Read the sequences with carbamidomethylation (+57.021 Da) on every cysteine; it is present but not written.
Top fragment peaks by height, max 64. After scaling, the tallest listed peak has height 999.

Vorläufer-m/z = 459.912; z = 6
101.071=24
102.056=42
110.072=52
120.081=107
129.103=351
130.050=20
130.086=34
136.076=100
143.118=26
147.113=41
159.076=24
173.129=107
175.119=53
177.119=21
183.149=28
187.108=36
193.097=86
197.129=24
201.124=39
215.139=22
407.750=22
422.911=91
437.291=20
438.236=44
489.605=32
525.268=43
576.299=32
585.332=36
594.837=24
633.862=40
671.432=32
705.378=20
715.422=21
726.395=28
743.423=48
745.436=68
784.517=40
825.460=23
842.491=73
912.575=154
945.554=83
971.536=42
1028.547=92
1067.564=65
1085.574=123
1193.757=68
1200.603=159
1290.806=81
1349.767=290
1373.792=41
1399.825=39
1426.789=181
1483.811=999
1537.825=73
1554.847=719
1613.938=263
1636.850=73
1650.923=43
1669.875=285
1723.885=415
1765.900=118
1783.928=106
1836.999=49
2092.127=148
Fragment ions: 101.071 is imm. Q; 102.056 is imm. E; 110.072 is imm. H; 120.081 is imm. F; 129.103 is b2^2; 175.119 is y1; 576.299 is y15^3; 671.432 is y5; 705.378 is y11-17^2; 715.422 is a6; 726.395 is b6-17; 743.423 is b6; 784.517 is y6; 825.460 is b7-17; 842.491 is b7; 912.575 is y7; 971.536 is b8; 1028.547 is b9; 1067.564 is b10-18; 1085.574 is b10; 1200.603 is b11; 1426.789 is y11; 1483.811 is y12; 1537.825 is y13-17; 1554.847 is y13; 1669.875 is y14; 1765.900 is y16-18; 1783.928 is y16
Best candidate: KKTTHFVEGGDAGNREDQINRLIR
Match probability: 0.99
Formula: C116H192N40O38; Calculated monoisotopic mass: 2753.4321 Da; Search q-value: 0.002; Source protein: Large ribosomal subunit protein uL30 (Rpl7, P14148); Protein's organism: Mus musculus; Observed mass: 2753.428 Da; Order not fixed by the main ion series: T3-F6, N14-D17, N20-I23

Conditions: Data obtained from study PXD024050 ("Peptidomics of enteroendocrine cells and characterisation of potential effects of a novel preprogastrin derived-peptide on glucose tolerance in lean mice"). The sample was obtained from Mus musculus. No protease step here; the peptides were measured undigested. Measurements were performed with Q Exactive as the instrument.